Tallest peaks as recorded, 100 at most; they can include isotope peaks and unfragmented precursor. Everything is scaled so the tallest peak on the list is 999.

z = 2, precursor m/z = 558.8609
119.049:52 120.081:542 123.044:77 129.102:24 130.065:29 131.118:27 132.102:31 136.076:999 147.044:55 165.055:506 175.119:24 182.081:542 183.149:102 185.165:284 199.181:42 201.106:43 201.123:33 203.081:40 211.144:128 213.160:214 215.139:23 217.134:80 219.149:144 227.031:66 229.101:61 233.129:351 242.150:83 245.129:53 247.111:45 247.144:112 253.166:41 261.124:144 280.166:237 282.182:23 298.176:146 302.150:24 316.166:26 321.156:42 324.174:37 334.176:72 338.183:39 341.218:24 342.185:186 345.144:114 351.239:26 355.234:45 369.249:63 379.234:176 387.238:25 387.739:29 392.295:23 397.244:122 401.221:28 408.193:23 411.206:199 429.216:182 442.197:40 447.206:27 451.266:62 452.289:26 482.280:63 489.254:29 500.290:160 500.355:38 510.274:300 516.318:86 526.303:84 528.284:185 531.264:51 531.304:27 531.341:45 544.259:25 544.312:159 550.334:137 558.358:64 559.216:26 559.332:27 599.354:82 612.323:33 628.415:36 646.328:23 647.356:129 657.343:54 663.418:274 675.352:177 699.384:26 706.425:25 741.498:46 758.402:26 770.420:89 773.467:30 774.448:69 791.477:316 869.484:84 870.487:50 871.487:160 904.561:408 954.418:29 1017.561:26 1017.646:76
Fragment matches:
imm Y	136.076
y1	182.081
a2	185.165
b2	213.160
y2-17	321.156
y2	338.183
int. QLV	341.218
int. LLQ	355.234
y3	451.266
y4	550.334
y5	663.418
y6-17	774.448
y6	791.477
y7	904.561
y8	1017.646
Suggested sequence: VLLQLVLRY
Reliability: firm
PTMs: none
Formula: C54H93N13O12
Calculated mass: 1115.7067 Da
Explained intensity: 33%
Backbone bonds with an ion: 8 of 8
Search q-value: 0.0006
Protein: FHF complex subunit HOOK-interacting protein 1B (FHIP1B, Q8N612)
Protein positions: 417-425
Species: Homo sapiens
Neutral mass: 1115.707 Da
Likely also present: MPLSVFPYY, charge 2, m/z 558.77; its peaks: b2 229.101, b3 342.185, y2 345.144, b4 429.216, y3 442.197, b5 528.284, b6 675.352

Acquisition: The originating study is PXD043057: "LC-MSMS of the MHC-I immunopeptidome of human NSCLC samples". Sample organism: Homo sapiens. The sample: material: lung tumor tissue; clinical group: non-small cell lung carcinoma; extract: MHC class I immunoprecipitation (W6/32), eluted peptides. Digestion protocol: none (no protease). The mass spectrometer was orbitrap.